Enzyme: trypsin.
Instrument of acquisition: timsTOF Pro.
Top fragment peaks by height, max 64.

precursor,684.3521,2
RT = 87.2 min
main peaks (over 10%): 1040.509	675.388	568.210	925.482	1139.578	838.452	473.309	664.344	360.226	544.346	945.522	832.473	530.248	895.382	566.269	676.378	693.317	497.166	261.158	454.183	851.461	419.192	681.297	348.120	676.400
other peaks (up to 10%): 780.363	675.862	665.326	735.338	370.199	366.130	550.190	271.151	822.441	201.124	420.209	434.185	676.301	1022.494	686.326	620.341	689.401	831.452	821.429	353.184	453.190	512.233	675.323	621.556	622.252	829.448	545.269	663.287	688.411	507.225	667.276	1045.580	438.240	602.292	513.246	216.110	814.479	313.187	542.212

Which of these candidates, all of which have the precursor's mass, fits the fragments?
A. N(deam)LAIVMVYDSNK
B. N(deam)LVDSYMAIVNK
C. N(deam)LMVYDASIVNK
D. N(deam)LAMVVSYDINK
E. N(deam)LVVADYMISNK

Answer: B
The b and y ions that match come to 2 for A, 12 for B, 5 for C, 2 for D and 3 for E.

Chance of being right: 98%
Identified fragments: 201.124: a2, 261.158: y2, 348.120: int(DSY-H2O), 360.226: y3, 366.130: int(DSY), 473.309: y4, 512.233: b5-H2O, 530.248: b5, 544.346: y5, 675.388: y6, 693.317: b6, 821.429: y7-NH3, 838.452: y7, 895.382: b8, 925.482: y8, 1022.494: y9-H2O, 1040.509: y9, 1139.578: y10